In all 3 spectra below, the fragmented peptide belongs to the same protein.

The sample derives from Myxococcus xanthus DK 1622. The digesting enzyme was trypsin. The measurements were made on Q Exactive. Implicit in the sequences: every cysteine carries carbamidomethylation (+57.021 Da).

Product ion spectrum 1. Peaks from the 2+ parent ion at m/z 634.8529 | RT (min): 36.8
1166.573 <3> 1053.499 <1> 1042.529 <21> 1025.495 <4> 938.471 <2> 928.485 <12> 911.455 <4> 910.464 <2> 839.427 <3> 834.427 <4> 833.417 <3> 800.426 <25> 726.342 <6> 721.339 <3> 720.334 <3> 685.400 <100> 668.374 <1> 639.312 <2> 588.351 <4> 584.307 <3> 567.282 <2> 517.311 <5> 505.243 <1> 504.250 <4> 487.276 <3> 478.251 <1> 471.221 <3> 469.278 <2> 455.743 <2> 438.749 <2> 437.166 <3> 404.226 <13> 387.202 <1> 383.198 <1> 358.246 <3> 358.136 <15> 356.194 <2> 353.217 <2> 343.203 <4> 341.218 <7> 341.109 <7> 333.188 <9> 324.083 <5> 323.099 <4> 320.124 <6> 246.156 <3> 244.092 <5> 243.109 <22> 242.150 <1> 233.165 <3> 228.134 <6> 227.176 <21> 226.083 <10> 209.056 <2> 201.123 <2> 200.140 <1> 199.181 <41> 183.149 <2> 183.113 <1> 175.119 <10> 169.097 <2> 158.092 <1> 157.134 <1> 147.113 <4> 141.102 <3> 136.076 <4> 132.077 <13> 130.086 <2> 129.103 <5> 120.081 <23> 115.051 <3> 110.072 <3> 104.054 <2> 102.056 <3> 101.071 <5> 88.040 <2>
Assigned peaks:
- 175.119: y1 +R
- 246.156: y2 +A
- 333.188: y3 +S
- 404.226: y4 +A
- 517.311: y5 +L
- 588.351: y6 +A
- 685.400: y7 +P
- 343.203: y7(2+)
- 800.426: y8 +D
- 928.485: y9 +Q
- 1042.529: y10 +N
- 227.176: b2 +LL
- 341.218: b3 +N
- 469.278: b4 +Q
- 584.307: b5 +D
- 158.092: y1-17
- 387.202: y4-17
- 668.374: y7-17
- 911.455: y9-17
- 455.743: y9-18(2+)
- 1025.495: y10-17
- 567.282: b5-17
- 199.181: a2
- 141.102: internal PA-28
- 169.097: internal PA
- 200.140: internal LN-28
- 228.134: internal LN
- 243.109: internal NQ
- 244.092: internal QD
- 353.217: internal PALA
- 356.194: internal LNQ
- 358.136: internal NQD
- 471.221: internal LNQD
- 88.040: immonium D
- 101.071: immonium Q
Potential peptides:
1) LLNQDPALASAR - 0.99

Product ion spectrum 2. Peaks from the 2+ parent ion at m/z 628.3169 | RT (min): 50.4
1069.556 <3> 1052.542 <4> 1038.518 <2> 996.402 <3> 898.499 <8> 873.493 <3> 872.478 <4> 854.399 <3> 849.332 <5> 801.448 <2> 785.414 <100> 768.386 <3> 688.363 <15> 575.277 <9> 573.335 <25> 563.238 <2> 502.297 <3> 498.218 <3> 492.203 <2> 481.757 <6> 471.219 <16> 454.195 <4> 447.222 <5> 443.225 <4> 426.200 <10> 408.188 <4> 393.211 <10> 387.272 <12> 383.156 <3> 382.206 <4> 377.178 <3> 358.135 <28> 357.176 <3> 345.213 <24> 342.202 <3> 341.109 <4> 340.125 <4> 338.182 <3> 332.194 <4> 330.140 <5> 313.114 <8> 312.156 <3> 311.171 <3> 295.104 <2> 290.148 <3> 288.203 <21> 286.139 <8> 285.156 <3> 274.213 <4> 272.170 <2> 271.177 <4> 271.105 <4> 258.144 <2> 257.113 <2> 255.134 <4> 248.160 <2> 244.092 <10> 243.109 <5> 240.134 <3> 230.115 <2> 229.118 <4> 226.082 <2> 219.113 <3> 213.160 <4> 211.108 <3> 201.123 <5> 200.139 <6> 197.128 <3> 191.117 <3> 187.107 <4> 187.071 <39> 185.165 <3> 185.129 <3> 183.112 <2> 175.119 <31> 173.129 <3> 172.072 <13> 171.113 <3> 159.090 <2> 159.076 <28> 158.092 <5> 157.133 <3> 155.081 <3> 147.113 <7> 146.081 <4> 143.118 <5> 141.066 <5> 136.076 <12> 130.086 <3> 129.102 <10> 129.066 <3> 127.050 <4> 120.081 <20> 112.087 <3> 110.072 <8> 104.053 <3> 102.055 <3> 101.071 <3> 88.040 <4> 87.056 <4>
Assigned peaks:
- 175.119: y1 +R
- 288.203: y2 +L
- 387.272: y3 +V
- 502.297: y4 +D
- 573.335: y5 +A
- 688.363: y6 +D
- 785.414: y7 +P
- 393.211: y7(2+)
- 898.499: y8 +L
- 1069.556: y10 +GN
- 187.071: b2 +DA
- 244.092: b3 +G
- 358.135: b4 +N
- 471.219: b5 +L
- 158.092: y1-17
- 271.177: y2-17
- 768.386: y7-17
- 1052.542: y10-17
- 226.082: b3-18
- 340.125: b4-18
- 341.109: b4-17
- 454.195: b5-17
- 88.040: a1
- 159.076: a2
- 330.140: a4
- 443.225: a5
- 101.071: internal AG-28
- 129.066: internal AG
- 172.072: internal GN
- 185.165: internal VL-28
- 213.160: internal VL
- 243.109: internal AGN
- 285.156: internal GNL
- 286.139: internal ADV
- 382.206: internal GNLP
- 498.218: internal PDADV
- 87.056: immonium N
- 112.087: immonium R-17
Potential peptides:
1) DAGNLPDADVLR - 0.99
Probably co-isolated: LKDAYDIAFGNDADSDR (3+), giving y2 290.148, y3 377.178, y4 492.203, y5 563.238, y8 849.332, y9 996.402

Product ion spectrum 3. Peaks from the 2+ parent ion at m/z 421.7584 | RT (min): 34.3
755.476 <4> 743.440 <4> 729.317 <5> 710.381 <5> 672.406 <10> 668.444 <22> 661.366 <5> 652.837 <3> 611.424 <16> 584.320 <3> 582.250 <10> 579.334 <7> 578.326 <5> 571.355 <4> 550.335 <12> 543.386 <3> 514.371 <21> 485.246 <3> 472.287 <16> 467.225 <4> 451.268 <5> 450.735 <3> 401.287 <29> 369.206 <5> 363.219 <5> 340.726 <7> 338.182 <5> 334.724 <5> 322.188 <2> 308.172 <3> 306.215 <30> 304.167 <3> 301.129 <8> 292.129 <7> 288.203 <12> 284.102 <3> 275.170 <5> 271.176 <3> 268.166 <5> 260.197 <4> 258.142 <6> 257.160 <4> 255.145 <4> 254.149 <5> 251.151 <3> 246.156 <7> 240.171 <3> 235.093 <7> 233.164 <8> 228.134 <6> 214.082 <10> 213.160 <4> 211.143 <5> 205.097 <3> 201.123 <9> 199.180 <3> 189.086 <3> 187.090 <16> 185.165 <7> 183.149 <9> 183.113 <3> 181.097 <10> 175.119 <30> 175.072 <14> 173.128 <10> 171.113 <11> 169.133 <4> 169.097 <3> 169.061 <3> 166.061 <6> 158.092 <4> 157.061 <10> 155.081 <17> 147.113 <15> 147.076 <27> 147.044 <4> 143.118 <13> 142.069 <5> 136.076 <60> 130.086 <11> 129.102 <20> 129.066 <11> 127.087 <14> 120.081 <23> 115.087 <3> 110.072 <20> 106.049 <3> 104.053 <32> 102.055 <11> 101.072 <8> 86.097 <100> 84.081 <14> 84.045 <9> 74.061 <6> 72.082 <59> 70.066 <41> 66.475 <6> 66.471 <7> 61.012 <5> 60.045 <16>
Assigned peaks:
- 175.119: y1 +R
- 288.203: y2 +I
- 401.287: y3 +I
- 514.371: y4 +I
- 611.424: y5 +P
- 306.215: y5(2+)
- 668.444: y6 +G
- 334.724: y6(2+)
- 755.476: y7 +S
- 175.072: b2 +SS
- 158.092: y1-17
- 271.176: y2-17
- 157.061: b2-18
- 214.082: b3-18
- 60.045: a1
- 147.076: a2
- 268.166: internal GPI
- 70.066: immonium P
- 86.097: immonium L/I
Potential peptides:
1) SSGPIIIR - 0.99
Probably co-isolated: VATVSLPR (2+), giving b2 171.113, y4 472.287, y5 571.355, y6 672.406, y7 743.440

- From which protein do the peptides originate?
  Conserved domain protein (MXAN_5036, Q1D2D2).

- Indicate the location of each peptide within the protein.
  DAGNLPDADVLR (132-143), LLNQDPALASAR (198-209), SSGPIIIR (431-438).

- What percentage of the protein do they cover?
  Of the 441 residues in the protein, the peptides cover 32, or 7%.